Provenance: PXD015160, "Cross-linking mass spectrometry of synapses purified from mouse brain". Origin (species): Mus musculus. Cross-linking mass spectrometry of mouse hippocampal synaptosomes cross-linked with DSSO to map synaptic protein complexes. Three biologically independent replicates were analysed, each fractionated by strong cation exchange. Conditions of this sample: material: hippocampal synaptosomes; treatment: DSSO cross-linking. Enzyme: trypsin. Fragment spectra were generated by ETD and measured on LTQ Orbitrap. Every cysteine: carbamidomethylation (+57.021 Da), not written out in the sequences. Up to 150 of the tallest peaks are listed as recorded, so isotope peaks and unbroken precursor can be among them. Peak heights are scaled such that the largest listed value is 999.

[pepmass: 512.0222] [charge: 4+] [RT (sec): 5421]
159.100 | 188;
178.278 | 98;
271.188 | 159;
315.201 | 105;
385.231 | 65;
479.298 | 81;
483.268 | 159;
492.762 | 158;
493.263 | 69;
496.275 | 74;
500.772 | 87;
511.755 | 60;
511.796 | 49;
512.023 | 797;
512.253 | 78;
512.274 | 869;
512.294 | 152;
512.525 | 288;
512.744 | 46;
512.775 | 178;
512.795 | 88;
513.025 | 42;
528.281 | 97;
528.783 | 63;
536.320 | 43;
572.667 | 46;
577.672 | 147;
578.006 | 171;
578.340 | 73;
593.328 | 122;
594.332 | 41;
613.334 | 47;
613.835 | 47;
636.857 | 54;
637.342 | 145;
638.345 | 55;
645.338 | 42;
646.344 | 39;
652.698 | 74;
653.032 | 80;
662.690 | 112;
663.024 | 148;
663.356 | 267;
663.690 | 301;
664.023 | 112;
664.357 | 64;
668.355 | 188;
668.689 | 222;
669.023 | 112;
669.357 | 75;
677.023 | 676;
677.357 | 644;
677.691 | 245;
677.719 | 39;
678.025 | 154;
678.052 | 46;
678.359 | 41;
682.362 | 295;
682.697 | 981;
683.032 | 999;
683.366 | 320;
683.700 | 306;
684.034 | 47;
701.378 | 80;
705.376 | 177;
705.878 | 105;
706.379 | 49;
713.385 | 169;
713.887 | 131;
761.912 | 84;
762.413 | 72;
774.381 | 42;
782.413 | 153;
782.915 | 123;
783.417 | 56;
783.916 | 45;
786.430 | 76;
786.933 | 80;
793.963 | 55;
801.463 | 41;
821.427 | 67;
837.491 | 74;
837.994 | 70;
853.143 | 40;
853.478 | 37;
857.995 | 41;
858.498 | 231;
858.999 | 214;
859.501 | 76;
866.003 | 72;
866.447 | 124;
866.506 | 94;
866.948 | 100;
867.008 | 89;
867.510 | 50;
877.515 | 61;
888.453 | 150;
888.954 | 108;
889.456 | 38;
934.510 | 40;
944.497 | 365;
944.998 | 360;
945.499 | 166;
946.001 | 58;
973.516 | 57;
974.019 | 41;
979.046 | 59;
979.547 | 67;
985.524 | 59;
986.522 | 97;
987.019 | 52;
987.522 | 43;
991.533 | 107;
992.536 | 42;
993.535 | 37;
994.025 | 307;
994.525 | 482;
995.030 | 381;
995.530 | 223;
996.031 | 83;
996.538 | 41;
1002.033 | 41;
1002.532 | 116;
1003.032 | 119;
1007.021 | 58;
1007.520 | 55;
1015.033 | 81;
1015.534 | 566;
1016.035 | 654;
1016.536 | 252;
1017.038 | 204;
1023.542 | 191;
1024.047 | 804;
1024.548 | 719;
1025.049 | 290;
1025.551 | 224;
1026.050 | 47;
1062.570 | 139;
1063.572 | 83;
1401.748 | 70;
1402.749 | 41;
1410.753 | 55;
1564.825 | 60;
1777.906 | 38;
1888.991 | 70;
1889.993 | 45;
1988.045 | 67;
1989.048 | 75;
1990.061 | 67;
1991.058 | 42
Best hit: RPDPGPSPLGAIPELGCRR (confidence 0.99)
Elemental formula: C87H145N29O26S
Bonds covered: 12 of 18
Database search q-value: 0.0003
Organism: Mus musculus
Precursor neutral mass: 2044.060 Da
Identified fragments:
- 159.100: z_1
- 271.188: c_2
- 315.201: z_2
- 483.268: c_4
- 492.762: z_8^2
- 493.263: z_8^2 iso1
- 496.275: c_10^2
- 512.023: precursor^4
- 512.274: precursor^4 iso1
- 512.525: precursor^4 iso2
- 512.775: precursor^4 iso3
- 528.281: z_9^2
- 528.783: z_9^2 iso1
- 613.334: z_11^2
- 613.835: z_11^2 iso1
- 636.857: c_13^2
- 637.342: c_6
- 638.345: c_6 iso1
- 645.338: z_5
- 646.344: z_5+H
- 682.362: precursor^3
- 701.378: c_14^2
- 705.376: z_13^2
- 705.878: z_13^2 iso1
- 706.379: z_13^2 iso2
- 774.381: z_6
- 782.413: z_15^2
- 782.915: z_15^2 iso1
- 783.417: z_15^2 iso2
- 783.916: z_15^2 iso3
- 786.430: c_16^2
- 786.933: c_16^2 iso1
- 821.427: c_8
- 866.447: c_17^2
- 866.948: c_17^2 iso1
- 888.453: z_17^2
- 888.954: z_17^2 iso1
- 889.456: z_17^2 iso2
- 934.510: c_9
- 944.497: c_18^2
- 944.998: c_18^2 iso1
- 945.499: c_18^2 iso2
- 946.001: c_18^2 iso3
- 985.524: z_8+H
- 991.533: c_10
- 992.536: c_10 iso1
- 993.535: c_10 iso2
- 1062.570: c_11
- 1063.572: c_11 iso1
- 1401.748: c_14
- 1402.749: c_14 iso1
- 1410.753: z_13+H
- 1564.825: z_15+H